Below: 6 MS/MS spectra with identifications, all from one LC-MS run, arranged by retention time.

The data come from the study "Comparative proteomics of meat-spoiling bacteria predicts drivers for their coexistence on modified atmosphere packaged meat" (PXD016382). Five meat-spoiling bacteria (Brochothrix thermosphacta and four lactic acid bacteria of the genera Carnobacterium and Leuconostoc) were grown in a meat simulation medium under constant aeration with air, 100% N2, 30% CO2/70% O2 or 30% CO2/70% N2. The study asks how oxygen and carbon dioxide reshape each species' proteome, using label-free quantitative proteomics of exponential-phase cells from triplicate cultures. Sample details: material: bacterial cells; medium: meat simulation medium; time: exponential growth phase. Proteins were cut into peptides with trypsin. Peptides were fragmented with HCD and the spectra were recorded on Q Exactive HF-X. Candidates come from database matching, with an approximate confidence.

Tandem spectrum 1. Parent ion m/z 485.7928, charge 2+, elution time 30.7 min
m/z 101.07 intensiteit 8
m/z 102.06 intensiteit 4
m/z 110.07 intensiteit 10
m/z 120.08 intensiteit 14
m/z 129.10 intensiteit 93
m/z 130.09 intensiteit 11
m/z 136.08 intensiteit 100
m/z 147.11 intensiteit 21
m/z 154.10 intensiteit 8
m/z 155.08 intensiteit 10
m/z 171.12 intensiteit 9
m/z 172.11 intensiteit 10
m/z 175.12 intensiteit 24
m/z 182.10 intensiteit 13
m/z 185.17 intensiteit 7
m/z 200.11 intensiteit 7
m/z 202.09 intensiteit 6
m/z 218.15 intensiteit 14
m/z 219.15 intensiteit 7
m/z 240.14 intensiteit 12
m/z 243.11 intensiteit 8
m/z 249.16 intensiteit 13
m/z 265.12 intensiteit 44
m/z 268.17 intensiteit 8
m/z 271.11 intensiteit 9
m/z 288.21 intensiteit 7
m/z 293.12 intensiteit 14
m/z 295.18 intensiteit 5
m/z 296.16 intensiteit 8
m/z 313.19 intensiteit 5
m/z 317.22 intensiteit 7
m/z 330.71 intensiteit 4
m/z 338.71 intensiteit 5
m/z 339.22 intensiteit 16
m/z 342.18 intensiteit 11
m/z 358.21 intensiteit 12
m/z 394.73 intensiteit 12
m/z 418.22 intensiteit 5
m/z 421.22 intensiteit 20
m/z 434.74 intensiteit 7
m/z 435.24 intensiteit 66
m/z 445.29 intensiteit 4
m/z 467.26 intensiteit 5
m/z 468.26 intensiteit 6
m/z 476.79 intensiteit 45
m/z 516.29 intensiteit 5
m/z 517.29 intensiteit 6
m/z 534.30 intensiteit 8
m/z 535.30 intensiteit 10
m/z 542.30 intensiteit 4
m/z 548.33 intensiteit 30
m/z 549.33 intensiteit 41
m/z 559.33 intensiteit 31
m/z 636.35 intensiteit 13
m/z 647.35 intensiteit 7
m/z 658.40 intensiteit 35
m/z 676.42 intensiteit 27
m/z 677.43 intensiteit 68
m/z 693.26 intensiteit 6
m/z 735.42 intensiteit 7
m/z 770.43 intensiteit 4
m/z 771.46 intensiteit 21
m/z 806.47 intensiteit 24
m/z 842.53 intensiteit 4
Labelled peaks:
101.07  a_1+
129.10  y_1-H2O+
130.09  y_1-NH3+
147.11  y_1+
172.11  a_2+
182.10  b_2-H2O+
200.11  b_2+
218.15  y_2+
295.18  b_3-H2O+
296.16  b_3-NH3+
313.19  b_3+
317.22  y_3+
342.18  internal-VNQ
445.29  y_4+
476.79  precursor-H2O++
542.30  y_5-NH3+
559.33  y_5+
636.35  b_6-H2O+
658.40  y_6+
735.42  b_7-H2O+
806.47  b_8-H2O+
842.53  y_8+
Assignment: QAIVNQVAK
Confidence: 0.99
Explained intensity: 35%
Order not shown by the fragments: none

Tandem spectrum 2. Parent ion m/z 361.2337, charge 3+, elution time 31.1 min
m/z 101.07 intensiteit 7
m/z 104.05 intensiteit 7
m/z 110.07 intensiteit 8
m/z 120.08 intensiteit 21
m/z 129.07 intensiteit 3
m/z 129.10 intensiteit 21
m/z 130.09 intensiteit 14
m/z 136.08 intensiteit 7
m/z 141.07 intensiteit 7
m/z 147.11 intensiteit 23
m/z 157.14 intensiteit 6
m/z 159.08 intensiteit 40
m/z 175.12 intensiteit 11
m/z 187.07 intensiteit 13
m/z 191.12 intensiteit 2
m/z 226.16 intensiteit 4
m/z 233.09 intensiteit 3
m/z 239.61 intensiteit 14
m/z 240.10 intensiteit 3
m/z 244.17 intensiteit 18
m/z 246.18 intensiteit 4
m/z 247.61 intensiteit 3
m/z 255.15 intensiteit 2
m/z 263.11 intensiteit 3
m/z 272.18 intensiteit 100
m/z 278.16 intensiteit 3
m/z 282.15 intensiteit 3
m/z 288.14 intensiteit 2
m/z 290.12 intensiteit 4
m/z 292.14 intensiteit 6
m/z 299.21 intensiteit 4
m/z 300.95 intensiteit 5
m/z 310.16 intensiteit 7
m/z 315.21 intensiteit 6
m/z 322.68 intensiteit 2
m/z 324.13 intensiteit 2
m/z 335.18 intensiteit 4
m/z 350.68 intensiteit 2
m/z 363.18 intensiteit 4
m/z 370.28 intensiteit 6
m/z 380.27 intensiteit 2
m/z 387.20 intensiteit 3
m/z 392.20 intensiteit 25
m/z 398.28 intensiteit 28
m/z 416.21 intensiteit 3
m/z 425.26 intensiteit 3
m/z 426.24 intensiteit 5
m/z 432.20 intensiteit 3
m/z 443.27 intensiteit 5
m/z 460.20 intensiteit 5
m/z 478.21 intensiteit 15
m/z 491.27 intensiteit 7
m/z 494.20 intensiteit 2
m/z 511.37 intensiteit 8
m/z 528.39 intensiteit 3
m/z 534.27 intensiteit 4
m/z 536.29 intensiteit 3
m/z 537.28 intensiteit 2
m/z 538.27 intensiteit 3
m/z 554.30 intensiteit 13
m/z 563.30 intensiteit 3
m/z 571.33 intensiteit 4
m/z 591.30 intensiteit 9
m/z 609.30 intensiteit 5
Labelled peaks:
101.07  Q immonium
129.10  y_1-H2O+
130.09  y_1-NH3+
147.11  y_1+
226.16  y_2-H2O+
244.17  y_2+
299.21  b_3+
315.21  y_3+
370.28  a_4+
380.27  b_4-H2O+
398.28  b_4+
425.26  y_4-H2O+
426.24  y_4-NH3+
443.27  y_4+
511.37  b_5+
554.30  y_5-NH3+
571.33  y_5+
Assignment: KGLVIQQAPK
Confidence: 0.99
Explained intensity: 30%
Order not shown by the fragments: K1-L3

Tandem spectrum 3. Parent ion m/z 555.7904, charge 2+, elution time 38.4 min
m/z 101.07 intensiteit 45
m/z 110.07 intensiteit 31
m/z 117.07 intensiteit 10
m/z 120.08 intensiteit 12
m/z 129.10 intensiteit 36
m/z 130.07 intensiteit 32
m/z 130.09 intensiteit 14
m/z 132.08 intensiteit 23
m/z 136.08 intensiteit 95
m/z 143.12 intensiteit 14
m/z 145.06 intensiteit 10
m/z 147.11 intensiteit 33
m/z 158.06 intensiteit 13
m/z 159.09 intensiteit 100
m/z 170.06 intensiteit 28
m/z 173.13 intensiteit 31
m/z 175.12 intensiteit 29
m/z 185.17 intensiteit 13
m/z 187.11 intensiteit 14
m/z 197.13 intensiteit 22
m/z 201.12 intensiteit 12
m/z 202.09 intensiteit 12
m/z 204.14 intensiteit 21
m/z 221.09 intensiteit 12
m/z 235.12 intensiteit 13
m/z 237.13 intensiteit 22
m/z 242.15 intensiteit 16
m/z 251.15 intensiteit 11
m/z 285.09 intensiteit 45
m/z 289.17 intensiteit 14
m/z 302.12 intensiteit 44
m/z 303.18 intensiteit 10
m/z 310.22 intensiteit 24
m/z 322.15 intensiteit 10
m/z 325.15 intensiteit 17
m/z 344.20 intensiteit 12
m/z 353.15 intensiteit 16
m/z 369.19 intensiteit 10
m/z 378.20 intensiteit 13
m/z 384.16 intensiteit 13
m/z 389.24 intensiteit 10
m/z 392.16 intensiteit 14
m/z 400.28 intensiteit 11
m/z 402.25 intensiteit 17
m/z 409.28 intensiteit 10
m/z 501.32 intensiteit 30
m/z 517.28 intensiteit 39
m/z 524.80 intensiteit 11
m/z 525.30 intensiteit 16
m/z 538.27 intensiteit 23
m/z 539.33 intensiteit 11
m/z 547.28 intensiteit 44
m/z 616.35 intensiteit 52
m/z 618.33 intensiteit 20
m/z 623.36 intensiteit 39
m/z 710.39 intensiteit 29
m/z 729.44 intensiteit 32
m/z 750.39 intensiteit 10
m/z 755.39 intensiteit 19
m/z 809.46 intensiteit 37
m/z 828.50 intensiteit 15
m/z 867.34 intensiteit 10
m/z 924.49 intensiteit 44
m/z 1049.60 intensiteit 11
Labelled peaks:
110.07  H immonium
129.10  y_1-H2O+
130.09  y_1-NH3+
147.11  y_1+
159.09  W immonium
302.12  b_2+
303.18  y_5-H2O++
389.24  y_3+
547.28  precursor-NH3++
623.36  y_5+
710.39  y_6+
809.46  y_7+
924.49  y_8+
Assignment: WDVSPHIEK
Confidence: 0.99
Explained intensity: 31%
Order not shown by the fragments: P5-H6, I7-E8
Probable co-eluting peptide: AGILHTIDGGR, 2+, precursor 555.31. Ions: y_1+ 175.12, b_3+ 242.15, y_3+ 289.17, y_5+ 517.28, y_6+ 618.33, y_7+ 755.39

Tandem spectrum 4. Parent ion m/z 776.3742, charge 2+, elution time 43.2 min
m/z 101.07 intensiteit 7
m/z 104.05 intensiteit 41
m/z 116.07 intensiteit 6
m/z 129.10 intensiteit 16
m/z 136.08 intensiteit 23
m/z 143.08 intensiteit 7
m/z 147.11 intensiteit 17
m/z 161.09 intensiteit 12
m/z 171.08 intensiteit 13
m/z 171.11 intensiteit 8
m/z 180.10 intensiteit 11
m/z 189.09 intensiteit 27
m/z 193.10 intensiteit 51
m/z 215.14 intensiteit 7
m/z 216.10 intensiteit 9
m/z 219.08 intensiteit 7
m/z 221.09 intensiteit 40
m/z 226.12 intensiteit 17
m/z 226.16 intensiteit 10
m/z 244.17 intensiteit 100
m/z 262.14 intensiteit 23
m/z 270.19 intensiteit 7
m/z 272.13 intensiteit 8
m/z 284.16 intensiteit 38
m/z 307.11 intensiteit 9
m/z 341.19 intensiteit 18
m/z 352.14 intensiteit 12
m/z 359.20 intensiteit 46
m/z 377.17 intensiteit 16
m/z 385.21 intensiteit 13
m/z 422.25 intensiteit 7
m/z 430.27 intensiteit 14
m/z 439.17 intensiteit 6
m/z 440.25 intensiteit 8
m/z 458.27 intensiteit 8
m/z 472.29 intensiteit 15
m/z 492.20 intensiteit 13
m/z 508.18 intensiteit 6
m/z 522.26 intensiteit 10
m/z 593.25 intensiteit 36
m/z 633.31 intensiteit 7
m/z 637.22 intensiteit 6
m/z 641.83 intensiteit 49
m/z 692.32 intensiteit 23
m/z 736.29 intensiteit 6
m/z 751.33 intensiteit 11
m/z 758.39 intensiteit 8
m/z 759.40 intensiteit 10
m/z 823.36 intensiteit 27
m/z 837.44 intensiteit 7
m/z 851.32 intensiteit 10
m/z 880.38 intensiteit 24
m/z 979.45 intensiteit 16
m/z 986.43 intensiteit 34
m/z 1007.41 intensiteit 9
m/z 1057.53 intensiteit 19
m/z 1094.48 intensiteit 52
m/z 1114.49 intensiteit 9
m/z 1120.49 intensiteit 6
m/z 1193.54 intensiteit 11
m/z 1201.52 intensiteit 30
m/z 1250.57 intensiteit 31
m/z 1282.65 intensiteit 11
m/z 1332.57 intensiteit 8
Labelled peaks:
129.10  y_1-H2O+
136.08  Y immonium
147.11  y_1+
161.09  a_2+
171.08  b_2-H2O+
189.09  b_2+
226.16  y_2-H2O+
244.17  y_2+
270.19  internal-LGV
272.13  internal-GVD
284.16  b_3-H2O+
341.19  b_4-H2O+
359.20  b_4+
385.21  internal-LGVD
430.27  a_5+
440.25  b_5-H2O+
458.27  b_5+
508.18  internal-NDYD
522.26  y_4+
751.33  y_6+
880.38  y_7+
979.45  y_8+
1094.48  y_9+
1193.54  b_11+
1250.57  y_11+
Assignment: STLGVDVENDYDPK
Confidence: 0.99
Explained intensity: 46%
Order not shown by the fragments: S1-T2, N9-D10

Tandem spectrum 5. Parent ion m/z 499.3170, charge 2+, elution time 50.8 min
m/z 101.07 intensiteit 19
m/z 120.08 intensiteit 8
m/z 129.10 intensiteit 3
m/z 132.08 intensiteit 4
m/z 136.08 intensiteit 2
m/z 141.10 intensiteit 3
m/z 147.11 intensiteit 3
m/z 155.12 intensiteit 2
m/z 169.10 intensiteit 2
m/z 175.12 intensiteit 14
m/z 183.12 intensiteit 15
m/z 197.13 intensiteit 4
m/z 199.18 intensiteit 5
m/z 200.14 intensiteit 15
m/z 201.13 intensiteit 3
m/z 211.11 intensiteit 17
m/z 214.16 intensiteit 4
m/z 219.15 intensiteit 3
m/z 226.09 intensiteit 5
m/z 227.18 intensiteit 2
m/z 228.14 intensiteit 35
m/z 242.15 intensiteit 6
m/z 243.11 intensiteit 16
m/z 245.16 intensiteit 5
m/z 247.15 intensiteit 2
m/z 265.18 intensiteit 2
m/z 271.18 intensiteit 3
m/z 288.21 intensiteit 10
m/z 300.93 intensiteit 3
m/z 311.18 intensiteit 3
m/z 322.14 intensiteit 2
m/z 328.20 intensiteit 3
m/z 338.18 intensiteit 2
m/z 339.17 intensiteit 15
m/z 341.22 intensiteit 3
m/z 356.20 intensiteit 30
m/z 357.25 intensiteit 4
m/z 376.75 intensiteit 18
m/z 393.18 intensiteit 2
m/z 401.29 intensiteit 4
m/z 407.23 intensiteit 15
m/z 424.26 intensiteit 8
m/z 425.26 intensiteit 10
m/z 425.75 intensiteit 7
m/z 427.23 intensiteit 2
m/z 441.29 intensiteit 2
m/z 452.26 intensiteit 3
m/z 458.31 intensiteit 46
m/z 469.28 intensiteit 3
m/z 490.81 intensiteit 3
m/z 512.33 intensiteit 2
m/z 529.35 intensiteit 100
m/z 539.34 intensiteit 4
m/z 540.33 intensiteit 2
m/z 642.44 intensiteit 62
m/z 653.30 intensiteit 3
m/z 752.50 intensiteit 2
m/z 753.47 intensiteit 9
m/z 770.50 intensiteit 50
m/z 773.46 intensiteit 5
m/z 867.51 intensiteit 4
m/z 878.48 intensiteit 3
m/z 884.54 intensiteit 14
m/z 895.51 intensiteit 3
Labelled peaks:
101.07  Q immonium
175.12  y_1+
199.18  internal-LL-CO
200.14  a_2+
211.11  b_2-NH3+
214.16  internal-QL-CO
227.18  internal-LL
228.14  b_2+
242.15  internal-QL
243.11  internal-NQ
265.18  y_5++
271.18  y_2-NH3+
288.21  y_2+
328.20  a_3+
338.18  b_3-H2O+
339.17  b_3-NH3+
356.20  b_3+
401.29  y_3+
427.23  internal-NQLA
441.29  y_4-NH3+
452.26  b_4-NH3+
458.31  y_4+
469.28  b_4+
490.81  precursor-NH3++
512.33  y_5-NH3+
529.35  y_5+
540.33  b_5+
642.44  y_6+
753.47  y_7-NH3+
770.50  y_7+
867.51  y_8-NH3+
884.54  y_8+
Assignment: LNQLAGLLR
Confidence: 0.99
Explained intensity: 76%
Order not shown by the fragments: none

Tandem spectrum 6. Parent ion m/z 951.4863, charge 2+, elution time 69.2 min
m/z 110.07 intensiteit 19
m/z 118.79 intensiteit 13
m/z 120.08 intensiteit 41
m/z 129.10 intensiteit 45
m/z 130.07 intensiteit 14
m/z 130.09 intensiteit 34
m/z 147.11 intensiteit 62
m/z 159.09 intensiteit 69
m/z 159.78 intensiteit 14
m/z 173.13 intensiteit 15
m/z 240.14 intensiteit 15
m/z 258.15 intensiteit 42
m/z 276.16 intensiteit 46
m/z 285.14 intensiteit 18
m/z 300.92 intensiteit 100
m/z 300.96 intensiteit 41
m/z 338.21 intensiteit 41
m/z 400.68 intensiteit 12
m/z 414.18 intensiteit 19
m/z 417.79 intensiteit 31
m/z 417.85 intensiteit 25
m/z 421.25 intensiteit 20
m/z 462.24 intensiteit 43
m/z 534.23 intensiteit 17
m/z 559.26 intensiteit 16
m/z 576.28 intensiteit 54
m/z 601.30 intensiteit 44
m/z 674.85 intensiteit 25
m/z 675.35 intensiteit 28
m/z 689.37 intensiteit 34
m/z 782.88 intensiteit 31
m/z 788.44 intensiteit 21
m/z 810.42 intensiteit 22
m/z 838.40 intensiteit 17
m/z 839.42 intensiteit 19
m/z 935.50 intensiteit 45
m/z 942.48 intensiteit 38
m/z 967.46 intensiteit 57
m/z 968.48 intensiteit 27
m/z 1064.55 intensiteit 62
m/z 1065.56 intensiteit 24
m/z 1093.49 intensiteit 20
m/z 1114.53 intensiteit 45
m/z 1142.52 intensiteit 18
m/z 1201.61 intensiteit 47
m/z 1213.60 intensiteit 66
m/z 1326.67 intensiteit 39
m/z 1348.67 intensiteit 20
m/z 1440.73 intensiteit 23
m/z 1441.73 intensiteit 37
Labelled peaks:
110.07  H immonium
120.08  F immonium
129.10  y_1-H2O+
130.09  y_1-NH3+
147.11  y_1+
159.09  W immonium
258.15  y_2-H2O+
276.16  y_2+
285.14  internal-FH
338.21  b_3+
414.18  internal-FHE
421.25  b_4-H2O+
462.24  y_3+
559.26  y_4-NH3+
576.28  y_4+
601.30  y_9++
674.85  y_10++
675.35  y_10++ isotope
689.37  y_5+
782.88  y_12++
788.44  y_6+
810.42  a_7+
838.40  b_7+
839.42  y_13++
935.50  y_7+
942.48  precursor-H2O++
967.46  b_8+
1064.55  y_8+
1114.53  b_9+
1201.61  y_9+
1213.60  b_10+
1326.67  b_11+
1348.67  y_10+
1440.73  b_12+
1441.73  b_12+ isotope
Assignment: (-17.03)-QILTDFHEFVLNWEK
Confidence: 0.99
Explained intensity: 77%
Order not shown by the fragments: Q1-I2, T4-D5